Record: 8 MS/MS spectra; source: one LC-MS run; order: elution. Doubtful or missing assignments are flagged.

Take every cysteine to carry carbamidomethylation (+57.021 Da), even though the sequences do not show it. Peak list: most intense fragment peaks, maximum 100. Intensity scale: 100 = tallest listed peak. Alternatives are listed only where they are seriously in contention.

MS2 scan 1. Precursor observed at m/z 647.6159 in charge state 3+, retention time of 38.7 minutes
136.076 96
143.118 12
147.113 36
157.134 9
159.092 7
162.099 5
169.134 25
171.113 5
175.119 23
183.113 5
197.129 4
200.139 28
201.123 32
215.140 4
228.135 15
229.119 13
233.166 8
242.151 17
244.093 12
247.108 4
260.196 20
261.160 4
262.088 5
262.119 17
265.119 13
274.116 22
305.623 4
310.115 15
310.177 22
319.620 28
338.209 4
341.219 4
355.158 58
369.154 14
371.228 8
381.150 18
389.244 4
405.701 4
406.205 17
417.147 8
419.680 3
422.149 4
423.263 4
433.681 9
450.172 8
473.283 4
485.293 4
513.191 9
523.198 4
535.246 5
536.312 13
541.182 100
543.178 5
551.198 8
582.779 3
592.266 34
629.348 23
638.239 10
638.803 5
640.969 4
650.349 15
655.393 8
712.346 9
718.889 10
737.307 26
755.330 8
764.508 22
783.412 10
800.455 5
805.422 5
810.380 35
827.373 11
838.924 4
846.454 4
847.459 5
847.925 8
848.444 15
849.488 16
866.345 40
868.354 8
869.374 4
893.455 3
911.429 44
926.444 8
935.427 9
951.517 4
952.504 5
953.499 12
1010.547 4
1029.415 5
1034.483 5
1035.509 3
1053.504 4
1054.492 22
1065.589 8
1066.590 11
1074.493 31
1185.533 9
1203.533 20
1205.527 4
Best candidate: DGHACPVEYTCNFEIK with an M+1 precursor - 0.99
Chemical formula: C83H122N22O28S2 | Source protein: VWFC domain-containing protein (PSYICH_LOCUS3564, A0A9P0G9B8)
Interpreted peaks: 541.182 b5+, 136.076 Y immonium, 911.429 y7+, 866.345 b8+, 147.113 y1+, 810.380 y6+, 201.123 internal VE-CO, 1074.493 y8+, 319.620 b6++, 737.307 b7+, 169.134 internal PV-CO, 1203.533 y9+, 260.196 y2+, 381.150 b4+, 406.205 y6++ iso1, 262.119 internal NF, 650.349 y5+, 310.115 b3+, 369.154 b7++, 536.312 y4+, 265.119 internal YT, 229.119 internal VE, 638.239 b6+, 513.191 a5+, 433.681 b8++, 1185.533 y9-H2O+, 371.228 y3-H2O+, 1029.415 b9+, 262.088 b5-H2O++, 389.244 y3+, 197.129 internal PV, 422.149 internal CNF, 523.198 internal TCNF, 405.701 y6++, 247.108 internal YT-H2O

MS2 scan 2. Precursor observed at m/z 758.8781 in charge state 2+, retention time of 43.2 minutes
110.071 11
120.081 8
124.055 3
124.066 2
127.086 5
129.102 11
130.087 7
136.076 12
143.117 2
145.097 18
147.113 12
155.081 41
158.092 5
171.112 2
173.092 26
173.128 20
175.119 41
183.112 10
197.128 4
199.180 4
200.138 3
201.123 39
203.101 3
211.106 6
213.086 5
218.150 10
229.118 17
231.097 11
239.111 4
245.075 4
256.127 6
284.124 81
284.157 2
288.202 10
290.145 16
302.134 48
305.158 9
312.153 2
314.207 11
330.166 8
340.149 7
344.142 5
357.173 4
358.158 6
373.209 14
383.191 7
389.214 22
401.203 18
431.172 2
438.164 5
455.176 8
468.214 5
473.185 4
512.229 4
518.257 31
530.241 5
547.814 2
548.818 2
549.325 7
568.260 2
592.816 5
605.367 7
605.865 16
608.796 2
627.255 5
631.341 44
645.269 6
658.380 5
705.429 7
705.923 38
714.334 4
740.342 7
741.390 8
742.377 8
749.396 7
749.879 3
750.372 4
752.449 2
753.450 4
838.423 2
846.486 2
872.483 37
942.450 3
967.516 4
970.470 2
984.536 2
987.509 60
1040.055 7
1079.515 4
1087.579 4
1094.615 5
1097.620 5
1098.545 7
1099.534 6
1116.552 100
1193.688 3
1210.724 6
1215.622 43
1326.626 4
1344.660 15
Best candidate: ATEVEDLQLEVDR - 0.99
Chemical formula: C63H105N17O26 | Source protein: Myosin heavy chain, muscle (PSYICH_LOCUS1747, A0A9P0CBR1)
Interpreted peaks: 1116.552 y9+, 284.124 b3-H2O+, 987.509 y8+, 302.134 b3+, 631.341 y5+, 1215.622 y10+, 175.119 y1+, 155.081 b2-H2O+, 201.123 internal EV-CO, 872.483 y7+, 518.257 y4+, 173.092 b2+, 389.214 y3+, 145.097 a2+, 401.203 b4+, 229.118 internal EV, 290.145 y2+, 1344.660 y11+, 373.209 a4+, 231.097 internal TE, 741.390 y6-H2O+, 742.377 y6-NH3+, 330.166 internal TEV, 1098.545 y9-H2O+, 340.149 internal EVE-H2O, 740.342 b7-H2O+, 383.191 b4-H2O+, 645.269 b6+, 1099.534 y9-NH3+, 358.158 internal EVE, 211.106 internal EV-H2O, 158.092 y1-NH3+, 344.142 internal VED, 530.241 b5+, 627.255 b6-H2O+, 213.086 internal TE-H2O, 245.075 internal ED, 512.229 b5-H2O+, 473.185 internal EVED, 203.101 internal TE-CO, 749.879 prec-H2O++, 312.153 internal TEV-H2O

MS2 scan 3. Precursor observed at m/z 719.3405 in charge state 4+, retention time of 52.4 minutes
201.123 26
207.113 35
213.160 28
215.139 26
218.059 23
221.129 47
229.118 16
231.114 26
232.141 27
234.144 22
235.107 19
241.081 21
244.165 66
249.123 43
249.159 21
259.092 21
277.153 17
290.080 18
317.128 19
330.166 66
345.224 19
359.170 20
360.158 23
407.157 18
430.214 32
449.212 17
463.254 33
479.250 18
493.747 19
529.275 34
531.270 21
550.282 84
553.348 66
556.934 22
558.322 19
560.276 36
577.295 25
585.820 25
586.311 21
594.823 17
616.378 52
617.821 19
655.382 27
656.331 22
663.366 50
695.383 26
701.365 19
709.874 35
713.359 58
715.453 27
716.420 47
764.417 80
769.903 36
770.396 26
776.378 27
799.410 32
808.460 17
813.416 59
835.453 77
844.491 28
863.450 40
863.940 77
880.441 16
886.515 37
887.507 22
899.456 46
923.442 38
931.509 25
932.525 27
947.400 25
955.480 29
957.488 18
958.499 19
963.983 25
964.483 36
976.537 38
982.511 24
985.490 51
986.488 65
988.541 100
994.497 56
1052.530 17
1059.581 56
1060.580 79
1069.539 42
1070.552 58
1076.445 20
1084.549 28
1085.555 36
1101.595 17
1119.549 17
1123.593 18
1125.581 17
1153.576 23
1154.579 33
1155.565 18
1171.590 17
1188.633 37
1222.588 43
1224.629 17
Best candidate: LVGCVCEEEATSINWMWLHKGEPK with an M+1 precursor - 0.99
Chemical formula: C126H193N33O38S3 | Source protein: Uncharacterized protein (PSYICH_LOCUS10974, A0A9P0CYT5)
Interpreted peaks: 863.940 y14++, 244.165 y2+, 813.416 y13++, 713.359 y11++, 899.456 y15++, 1222.588 y20++, 976.537 y8-H2O+, 964.483 y16++ iso1, 769.903 y12++, 529.275 b5+, 430.214 b4+, 955.480 y16-NH3++, 213.160 b2+, 695.383 y6+, 963.983 y16++, 947.400 b8+, 656.331 y10++, 1076.445 b9+, 317.128 internal VGC, 558.322 y5+, 808.460 y7+, 1125.581 y9+

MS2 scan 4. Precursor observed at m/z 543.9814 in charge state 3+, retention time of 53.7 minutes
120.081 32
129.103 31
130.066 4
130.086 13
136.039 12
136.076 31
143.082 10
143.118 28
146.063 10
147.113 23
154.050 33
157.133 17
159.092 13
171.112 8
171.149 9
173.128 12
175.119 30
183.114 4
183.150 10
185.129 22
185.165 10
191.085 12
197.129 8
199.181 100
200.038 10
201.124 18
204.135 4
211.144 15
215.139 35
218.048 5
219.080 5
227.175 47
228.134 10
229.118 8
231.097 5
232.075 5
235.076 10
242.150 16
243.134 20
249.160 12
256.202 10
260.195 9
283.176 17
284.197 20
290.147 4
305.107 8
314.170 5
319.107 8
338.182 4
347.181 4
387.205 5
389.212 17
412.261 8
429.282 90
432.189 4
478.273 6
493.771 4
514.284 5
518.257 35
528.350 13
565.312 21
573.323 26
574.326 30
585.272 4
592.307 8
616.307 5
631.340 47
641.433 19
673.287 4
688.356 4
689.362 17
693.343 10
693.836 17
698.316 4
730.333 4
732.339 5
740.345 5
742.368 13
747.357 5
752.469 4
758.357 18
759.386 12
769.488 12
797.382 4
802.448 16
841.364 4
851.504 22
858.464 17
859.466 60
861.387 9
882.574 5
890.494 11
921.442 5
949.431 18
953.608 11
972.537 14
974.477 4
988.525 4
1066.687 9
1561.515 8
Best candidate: MSACLLALQLVPGKK with an M+1 precursor - 0.99
Chemical formula: C72H129N19O19S2 | Source protein: Vacuolar protein sorting-associated protein VTA1-like protein (PSYICH_LOCUS6112, A0A9P0CR36)
Interpreted peaks: 429.282 y4+, 129.103 y1-H2O+, 147.113 y1+, 641.433 y6+, 528.350 y5+, 130.086 y1-NH3+, 769.488 y7+, 191.085 a2+, 953.608 y9+, 1066.687 y10+, 412.261 y4-NH3+, 747.357 b7+, 219.080 b2+, 882.574 y8+, 752.469 y7-NH3+

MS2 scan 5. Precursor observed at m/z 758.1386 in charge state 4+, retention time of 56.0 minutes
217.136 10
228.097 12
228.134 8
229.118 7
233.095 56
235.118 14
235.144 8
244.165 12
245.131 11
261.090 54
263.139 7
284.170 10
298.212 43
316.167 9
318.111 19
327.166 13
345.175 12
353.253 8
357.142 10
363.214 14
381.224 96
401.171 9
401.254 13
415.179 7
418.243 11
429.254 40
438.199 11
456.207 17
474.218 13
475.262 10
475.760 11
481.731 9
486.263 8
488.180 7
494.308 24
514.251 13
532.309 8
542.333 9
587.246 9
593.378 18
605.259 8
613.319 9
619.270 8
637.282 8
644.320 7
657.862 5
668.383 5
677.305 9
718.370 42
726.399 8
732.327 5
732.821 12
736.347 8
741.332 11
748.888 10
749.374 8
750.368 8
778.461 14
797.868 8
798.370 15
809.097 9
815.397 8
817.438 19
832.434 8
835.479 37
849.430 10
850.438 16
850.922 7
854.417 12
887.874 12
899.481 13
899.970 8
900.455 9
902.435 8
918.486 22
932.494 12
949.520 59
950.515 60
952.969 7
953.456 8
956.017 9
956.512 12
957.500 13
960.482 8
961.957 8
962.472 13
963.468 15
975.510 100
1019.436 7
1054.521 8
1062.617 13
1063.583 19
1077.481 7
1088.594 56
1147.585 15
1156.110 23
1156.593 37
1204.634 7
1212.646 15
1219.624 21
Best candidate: MEGSTVLGEDVIVKDETYINGGQVLPHK with an M+1 precursor - 0.70; alternatively MEGSTVLGEDVIVKDETYIN[Deamidated]GGQVLPHK - 0.25
Source protein: mannose-1-phosphate guanylyltransferase (PSYICH_LOCUS4686, A0A9P0CJG0)
Interpreted peaks (top candidate): 381.224 y3+, 950.515 y9+ iso1, 949.520 y9+, 233.095 a2+, 261.090 b2+, 835.479 y8+, 494.308 y4+, 1156.110 y21++, 318.111 b3+, 593.378 y5+, 1147.585 y21-NH3++, 1212.646 y22++, 778.461 y7+, 363.214 y3-H2O+, 899.481 y16++, 474.218 internal KDET, 1062.617 y10+, 956.512 y17++ iso1, 345.175 internal GSTV, 932.494 y9-NH3+, 475.760 y9++ iso1, 418.243 y8++, 475.262 y9++, 284.170 y2+, 956.017 y17++, 587.246 b6-H2O+, 902.435 b17++, 605.259 b6+, 415.179 internal LGED, 1019.436 b10+, 488.180 b5-H2O+

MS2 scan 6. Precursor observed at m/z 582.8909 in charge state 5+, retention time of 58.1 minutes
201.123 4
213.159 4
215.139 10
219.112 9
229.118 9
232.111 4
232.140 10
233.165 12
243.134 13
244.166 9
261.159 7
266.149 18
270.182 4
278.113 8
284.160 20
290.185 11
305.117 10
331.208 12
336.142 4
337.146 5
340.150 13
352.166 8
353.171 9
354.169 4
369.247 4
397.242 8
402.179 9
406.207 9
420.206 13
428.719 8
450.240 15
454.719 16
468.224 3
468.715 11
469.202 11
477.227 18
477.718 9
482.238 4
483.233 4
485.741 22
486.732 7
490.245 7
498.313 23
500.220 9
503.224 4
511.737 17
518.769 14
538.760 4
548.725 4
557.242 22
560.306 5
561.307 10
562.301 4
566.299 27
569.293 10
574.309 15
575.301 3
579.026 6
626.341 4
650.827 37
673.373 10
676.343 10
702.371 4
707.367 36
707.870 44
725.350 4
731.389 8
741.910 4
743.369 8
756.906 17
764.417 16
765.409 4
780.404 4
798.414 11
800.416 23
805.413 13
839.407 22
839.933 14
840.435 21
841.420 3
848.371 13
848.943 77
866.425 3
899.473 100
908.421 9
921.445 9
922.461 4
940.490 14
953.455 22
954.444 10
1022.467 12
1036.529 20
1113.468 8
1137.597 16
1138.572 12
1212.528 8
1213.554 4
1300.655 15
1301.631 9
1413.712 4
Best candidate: GGPVHIDYNCVPSVIYTHPEVGWVGR with an M+2 precursor - 0.99
Chemical formula: C132H194N36O37S | Source protein: Dihydrolipoyl dehydrogenase (PSYICH_LOCUS2886, A0A9P0G820)
Interpreted peaks: 899.473 y8+, 848.943 y15++, 707.870 y12++ iso1, 650.827 y11++, 707.367 y12++, 566.299 y15+++, 800.416 y14++, 953.455 b9+, 839.407 b8+, 557.242 b10++, 840.435 y15-NH3++, 1036.529 y9+, 284.160 internal VPS, 477.227 b9++, 266.149 internal VPS-H2O, 756.906 y13++, 1137.597 y10+, 450.240 y8++, 1300.655 y11+, 574.309 y5+, 839.933 y15-H2O++, 518.769 y9++, 420.206 b8++, 331.208 y3+, 468.715 b9-NH3++, 673.373 y6+, 676.343 b7+, 569.293 y10++, 232.140 y2+, 561.307 b6+, 402.179 internal YTH, 229.118 internal ID, 397.242 internal PSVI, 1212.528 b11+, 1113.468 b10+, 278.113 internal YN, 560.306 internal PSVIY, 201.123 internal ID-CO, 548.725 b10-NH3++, 562.301 internal PVHID, 213.159 internal VI, 1413.712 y12+, 468.224 b9-H2O++

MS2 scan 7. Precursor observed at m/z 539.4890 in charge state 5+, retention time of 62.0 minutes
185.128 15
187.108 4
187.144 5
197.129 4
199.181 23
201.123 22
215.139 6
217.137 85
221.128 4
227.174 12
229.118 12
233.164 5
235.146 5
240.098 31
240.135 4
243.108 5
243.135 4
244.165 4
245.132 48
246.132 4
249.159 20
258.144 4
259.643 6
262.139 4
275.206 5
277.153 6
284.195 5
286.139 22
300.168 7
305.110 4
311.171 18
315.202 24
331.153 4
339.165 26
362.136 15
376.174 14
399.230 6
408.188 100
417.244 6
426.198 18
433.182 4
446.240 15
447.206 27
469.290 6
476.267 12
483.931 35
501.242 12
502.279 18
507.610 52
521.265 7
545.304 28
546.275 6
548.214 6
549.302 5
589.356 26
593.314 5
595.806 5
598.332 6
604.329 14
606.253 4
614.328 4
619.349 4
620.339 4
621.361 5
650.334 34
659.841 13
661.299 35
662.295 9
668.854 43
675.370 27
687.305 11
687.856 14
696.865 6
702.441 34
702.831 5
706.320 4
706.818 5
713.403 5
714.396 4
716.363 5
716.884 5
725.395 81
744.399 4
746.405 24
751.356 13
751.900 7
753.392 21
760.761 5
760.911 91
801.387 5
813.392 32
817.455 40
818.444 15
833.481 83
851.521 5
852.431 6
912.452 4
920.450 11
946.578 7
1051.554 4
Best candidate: IWM[Oxidation]VDIDGLLALERPEGGLEGHKK with an M+1 precursor - 0.99
Chemical formula: C120H194N32O36S | Source protein: Malic enzyme (PSYICH_LOCUS2611, A0A9P0CCI7)
Interpreted peaks: 760.911 y14++, 725.395 y13++, 507.610 y14+++, 668.854 y12++, 817.455 y15++, 661.299 b5+, 483.931 y13+++, 545.304 y15+++, 447.206 b3+, 286.139 internal IDG, 446.240 y12+++, 362.136 internal M[Oxidation]VD, 604.329 y11++, 659.841 y12-H2O++, 300.168 b2+, 751.900 y14-H2O++, 598.332 y5+, 548.214 internal WM[Oxidation]VD, 546.275 b4+, 469.290 y4+, 275.206 y2+, 716.884 y13-NH3++, 235.146 y4++, 284.195 internal GLL, 1051.554 y10+

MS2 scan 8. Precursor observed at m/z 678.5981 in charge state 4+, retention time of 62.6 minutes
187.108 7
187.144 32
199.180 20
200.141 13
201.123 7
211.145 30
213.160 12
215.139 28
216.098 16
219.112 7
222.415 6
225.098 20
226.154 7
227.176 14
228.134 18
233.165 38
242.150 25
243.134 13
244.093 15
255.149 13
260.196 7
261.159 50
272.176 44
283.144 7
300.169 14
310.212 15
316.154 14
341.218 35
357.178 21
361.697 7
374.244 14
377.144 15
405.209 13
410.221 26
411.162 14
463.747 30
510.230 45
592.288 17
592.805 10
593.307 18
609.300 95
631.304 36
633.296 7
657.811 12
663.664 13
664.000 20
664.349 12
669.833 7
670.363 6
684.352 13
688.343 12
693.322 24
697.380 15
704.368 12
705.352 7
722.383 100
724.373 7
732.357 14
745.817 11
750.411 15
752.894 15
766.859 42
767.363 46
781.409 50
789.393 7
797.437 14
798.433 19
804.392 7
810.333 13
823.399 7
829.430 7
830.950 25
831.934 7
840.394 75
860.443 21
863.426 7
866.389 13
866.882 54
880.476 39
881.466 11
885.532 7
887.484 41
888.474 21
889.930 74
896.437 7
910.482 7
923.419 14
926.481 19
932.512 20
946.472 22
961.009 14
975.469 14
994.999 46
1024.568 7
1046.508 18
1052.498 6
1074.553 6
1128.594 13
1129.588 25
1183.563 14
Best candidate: SHADVVLPLVFFAMHADKTPETER with an M+1 precursor - 0.99
Chemical formula: C122H188N32O36S | Source protein: Proteasome-associated protein ECM29 homolog (PSYICH_LOCUS12830, A0A9P0D5U3)
Interpreted peaks: 722.383 b7+, 609.300 b6+, 840.394 y14++, 889.930 y15++, 767.363 y13++ iso1, 994.999 y17++, 510.230 b5+, 766.859 y13++, 631.304 y5+, 410.221 b8++, 693.322 y12++, 946.472 y16++, 860.443 y7+, 225.098 b2+, 932.512 b9+, 664.000 y17+++ iso1, 1046.508 y9+, 592.288 y10++, 310.212 internal VLP, 732.357 y6+, 1183.563 y10+, 975.469 y8+, 316.154 y5++, 411.162 b4+, 663.664 y17+++, 405.209 y3+, 704.368 b7-H2O+, 657.811 y11++, 829.430 y22+++, 361.697 b7++

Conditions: The analysed material came from Psylliodes chrysocephalus. Sample details: material: whole body, adult females (pool of 4). Cleaved with trypsin. Mass spectrometer: Q Exactive. Fragmentation method: HCD.